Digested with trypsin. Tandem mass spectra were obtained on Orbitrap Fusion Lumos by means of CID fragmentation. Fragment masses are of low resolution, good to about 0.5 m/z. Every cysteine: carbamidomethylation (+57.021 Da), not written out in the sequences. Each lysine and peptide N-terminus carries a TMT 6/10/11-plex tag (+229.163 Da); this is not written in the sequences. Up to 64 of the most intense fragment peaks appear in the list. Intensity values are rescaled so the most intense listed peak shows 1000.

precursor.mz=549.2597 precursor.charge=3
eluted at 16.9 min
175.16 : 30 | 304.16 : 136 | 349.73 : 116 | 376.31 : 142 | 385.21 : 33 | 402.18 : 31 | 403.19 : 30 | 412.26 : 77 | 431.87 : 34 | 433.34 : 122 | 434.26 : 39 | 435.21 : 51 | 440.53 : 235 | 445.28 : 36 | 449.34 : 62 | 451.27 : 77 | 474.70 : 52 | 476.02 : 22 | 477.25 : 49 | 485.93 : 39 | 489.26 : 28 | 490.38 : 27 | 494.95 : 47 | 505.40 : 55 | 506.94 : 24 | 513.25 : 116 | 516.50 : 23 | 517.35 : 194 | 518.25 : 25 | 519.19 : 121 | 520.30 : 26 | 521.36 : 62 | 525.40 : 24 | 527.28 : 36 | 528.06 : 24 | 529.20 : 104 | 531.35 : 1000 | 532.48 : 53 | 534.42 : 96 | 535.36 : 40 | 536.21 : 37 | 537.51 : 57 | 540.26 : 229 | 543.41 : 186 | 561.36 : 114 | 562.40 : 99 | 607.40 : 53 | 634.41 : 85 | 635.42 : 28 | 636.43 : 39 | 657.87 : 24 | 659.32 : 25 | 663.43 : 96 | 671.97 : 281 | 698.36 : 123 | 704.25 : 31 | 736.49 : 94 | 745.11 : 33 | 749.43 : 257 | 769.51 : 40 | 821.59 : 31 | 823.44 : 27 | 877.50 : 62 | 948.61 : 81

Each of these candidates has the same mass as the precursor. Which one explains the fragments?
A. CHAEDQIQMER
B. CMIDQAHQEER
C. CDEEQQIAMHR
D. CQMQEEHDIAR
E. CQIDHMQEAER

It is B, CMIDQAHQEER.

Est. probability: 99%
Fragment ions: 671.97 is b9^2+ | 749.43 is b4 | 440.53 is y7-18^2+ | 376.31 is y6-18^2+ or y9^3+ | 304.16 is y2 | 698.36 is y5 | 433.34 is y3 | 349.73 is y5^2+ | 561.36 is y4 | 534.42 is b7-18^2+ | 736.49 is b10^2+ | 634.41 is b3 | 948.61 is b6 | 521.36 is b2 | 449.34 is y7^2+ | 877.50 is b5 | 607.40 is b8^2+ | 769.51 is y6 | 434.26 is y3 13C | 175.16 is y1 | 635.42 is b3 13C | 506.94 is y8^2+